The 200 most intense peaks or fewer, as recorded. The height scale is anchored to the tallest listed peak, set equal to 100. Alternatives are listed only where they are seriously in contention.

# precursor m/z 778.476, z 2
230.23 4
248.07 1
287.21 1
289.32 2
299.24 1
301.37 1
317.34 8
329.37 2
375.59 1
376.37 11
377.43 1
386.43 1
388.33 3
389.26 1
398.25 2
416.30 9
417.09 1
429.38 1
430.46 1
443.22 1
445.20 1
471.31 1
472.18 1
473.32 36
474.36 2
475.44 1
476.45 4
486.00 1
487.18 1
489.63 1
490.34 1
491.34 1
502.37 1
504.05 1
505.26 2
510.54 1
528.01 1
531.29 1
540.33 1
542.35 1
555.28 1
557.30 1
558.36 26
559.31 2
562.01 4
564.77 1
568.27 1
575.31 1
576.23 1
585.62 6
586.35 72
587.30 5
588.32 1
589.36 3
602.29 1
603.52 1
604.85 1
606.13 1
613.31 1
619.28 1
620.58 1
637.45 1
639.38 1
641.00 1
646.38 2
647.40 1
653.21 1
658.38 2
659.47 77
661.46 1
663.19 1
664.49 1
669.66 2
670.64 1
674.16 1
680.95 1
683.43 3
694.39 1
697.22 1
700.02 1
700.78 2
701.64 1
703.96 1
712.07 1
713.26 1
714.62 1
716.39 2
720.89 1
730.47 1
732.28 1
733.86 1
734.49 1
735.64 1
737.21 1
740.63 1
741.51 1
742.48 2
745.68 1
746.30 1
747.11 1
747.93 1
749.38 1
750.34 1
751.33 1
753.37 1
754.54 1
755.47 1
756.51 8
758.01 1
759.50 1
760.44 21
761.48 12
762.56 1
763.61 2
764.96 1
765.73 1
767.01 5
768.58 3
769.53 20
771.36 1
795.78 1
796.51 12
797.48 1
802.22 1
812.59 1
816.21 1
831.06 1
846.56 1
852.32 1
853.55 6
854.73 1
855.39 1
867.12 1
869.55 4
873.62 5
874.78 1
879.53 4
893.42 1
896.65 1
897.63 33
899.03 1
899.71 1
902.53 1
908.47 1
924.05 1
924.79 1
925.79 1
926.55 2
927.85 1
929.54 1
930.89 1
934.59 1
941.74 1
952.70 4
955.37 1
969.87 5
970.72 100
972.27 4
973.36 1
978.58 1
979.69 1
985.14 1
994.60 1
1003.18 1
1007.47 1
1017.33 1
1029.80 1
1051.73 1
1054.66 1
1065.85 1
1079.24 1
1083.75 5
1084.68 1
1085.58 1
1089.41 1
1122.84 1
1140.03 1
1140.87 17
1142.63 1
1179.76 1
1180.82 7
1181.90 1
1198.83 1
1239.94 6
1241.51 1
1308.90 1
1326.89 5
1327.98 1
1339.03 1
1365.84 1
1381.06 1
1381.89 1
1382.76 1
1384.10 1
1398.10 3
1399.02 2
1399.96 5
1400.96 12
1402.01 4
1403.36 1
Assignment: [+229.1629]-SVGLPLTPGEK[+229.1629]
Probability: 0.99
Explained intensity: 74% | Bond coverage: 9 of 10 | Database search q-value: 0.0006 | From protein: phosphoenolpyruvate carboxykinase (GTP) (PAPYR_1883, A0ABQ8UUK3) | Location: 237-247 | Order not shown by the fragments: P8-G9
Interpreted peaks:
| m/z | ion |
|---|---|
| 376.37 | y1 |
| 505.26 | y2 |
| 659.47 | y4 |
| 760.44 | y5 |
| 873.62 | y6 |
| 970.72 | y7 |
| 1083.75 | y8 |
| 1140.87 | y9 |
| 1239.94 | y10 |
| 317.34 | b1 |
| 416.30 | b2 |
| 473.32 | b3 |
| 586.35 | b4 |
| 683.43 | b5 |
| 796.51 | b6 |
| 897.63 | b7 |
| 1180.82 | b10 |
| 742.48 | y5-H2O |
| 952.70 | y7-H2O |
| 398.25 | b2-H2O |
| 879.53 | b7-H2O |
| 289.32 | a1 |
| 388.33 | a2 |
| 558.36 | a4 |
| 768.58 | a6 |
| 869.55 | a7 |
| 769.53 | p-H2O(2+) |
| 377.43 | y1 isotope |
| 474.36 | b3 isotope |
| 587.30 | b4 isotope |
| 761.48 | y5 isotope |
| 797.48 | b6 isotope |
| 874.78 | y6 isotope |
| 1084.68 | y8 isotope |
| 1181.90 | b10 isotope |

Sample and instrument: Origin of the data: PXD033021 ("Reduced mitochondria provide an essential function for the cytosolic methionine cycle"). The sample comes from Paratrimastix pyriformis. Sample conditions: material: cells; tmt channels: differential centrifugation subcellular fractions (LOPIT). Proteins were proteolysed with trypsin. MS2 spectra: CID, acquired on Orbitrap Fusion. Expect fragment mass errors of up to 0.5 m/z.